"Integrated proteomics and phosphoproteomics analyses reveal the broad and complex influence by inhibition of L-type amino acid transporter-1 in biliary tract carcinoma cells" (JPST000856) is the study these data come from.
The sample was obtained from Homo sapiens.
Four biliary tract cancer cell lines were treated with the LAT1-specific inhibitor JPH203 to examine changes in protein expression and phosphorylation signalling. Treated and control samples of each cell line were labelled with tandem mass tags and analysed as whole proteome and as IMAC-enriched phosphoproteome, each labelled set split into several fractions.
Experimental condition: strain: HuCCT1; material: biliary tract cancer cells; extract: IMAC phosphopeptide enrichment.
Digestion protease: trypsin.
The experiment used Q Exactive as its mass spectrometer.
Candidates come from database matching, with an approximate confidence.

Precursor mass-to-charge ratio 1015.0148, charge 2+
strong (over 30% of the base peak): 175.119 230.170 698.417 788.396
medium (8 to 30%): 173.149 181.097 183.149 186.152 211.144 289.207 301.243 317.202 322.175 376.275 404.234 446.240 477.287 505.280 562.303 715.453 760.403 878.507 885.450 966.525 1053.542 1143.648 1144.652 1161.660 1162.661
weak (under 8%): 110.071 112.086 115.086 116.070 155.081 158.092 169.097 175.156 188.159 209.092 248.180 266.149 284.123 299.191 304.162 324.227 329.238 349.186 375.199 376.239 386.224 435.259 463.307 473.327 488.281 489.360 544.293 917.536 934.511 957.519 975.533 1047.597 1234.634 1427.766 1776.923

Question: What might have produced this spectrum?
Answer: (tmt)-SSTGPEPPAPT(ph)PLLAER, probability 99%

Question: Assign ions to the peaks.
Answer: intact tag at 230.170, y6 at 698.417, b6 at 788.396, y1 at 175.119, a6 at 760.403, b1 at 317.202, b4 at 562.303, y11-H3PO4 at 1143.648, b2 at 404.234, b3 at 505.280, a1 at 289.207, y8-H3PO4 at 878.507, b7 at 885.450, b9 at 1053.542, a3 at 477.287, int(PPA) at 266.149, y4 at 488.281, y1-NH3 at 158.092, a2 at 376.239, int(PLL) at 324.227, y3 at 375.199, int(GPE) at 284.123, b2-H2O at 386.224, y2 at 304.162, b4-H2O at 544.293, imm. R-NH3 at 112.086

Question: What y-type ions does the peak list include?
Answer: y1, y2, y3, y4 and y6.

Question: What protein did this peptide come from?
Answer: Serine/arginine repetitive matrix protein 2 (SRRM2, Q9UQ35), residues 357 to 373.